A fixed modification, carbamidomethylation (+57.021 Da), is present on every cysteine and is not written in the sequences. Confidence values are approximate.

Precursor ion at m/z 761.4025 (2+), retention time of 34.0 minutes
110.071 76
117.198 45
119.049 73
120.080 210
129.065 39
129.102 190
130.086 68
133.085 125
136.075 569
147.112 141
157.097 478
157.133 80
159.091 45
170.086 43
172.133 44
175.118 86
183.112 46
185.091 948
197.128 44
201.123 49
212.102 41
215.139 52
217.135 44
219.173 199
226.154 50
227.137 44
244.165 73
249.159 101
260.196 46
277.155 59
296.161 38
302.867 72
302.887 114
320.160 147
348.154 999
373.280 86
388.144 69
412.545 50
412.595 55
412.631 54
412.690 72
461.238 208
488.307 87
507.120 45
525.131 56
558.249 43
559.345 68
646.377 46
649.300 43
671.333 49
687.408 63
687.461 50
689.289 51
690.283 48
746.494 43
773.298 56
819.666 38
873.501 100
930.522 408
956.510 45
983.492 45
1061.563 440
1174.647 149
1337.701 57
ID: (+26)-SAYLMGLNSADLLK, probable, 85%
PTMs: an acetaldehyde adduct on the N-terminus
Share of listed intensity explained: 68%
Bonds covered: 11 of 13
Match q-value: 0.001
Order not shown by the fragments: S1-A2, L7-N8
Peak assignments: y1 = 147.11 | y2 = 260.20 | y3 = 373.28 | y4 = 488.31 | y5 = 559.35 | y6 = 646.38 | y8 = 873.50 | y9 = 930.52 | y10 = 1061.56 | y11 = 1174.65 | y12 = 1337.70 | b2 = 185.09 | b3 = 348.15 | b4 = 461.24 | b6 = 649.30 | y1-H2O = 129.10 | y1-NH3 = 130.09 | a2 = 157.10 | a3 = 320.16 | int YL-CO = 249.16 | int YL = 277.16 | int NSAD = 388.14 | imm. Y = 136.08

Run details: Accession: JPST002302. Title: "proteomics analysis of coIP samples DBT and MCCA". This sample is of Mus musculus origin. Sample details: treatment: anti-MCCA antibody pull-down. Cleavage enzyme: trypsin. Setup: Q Exactive, HCD.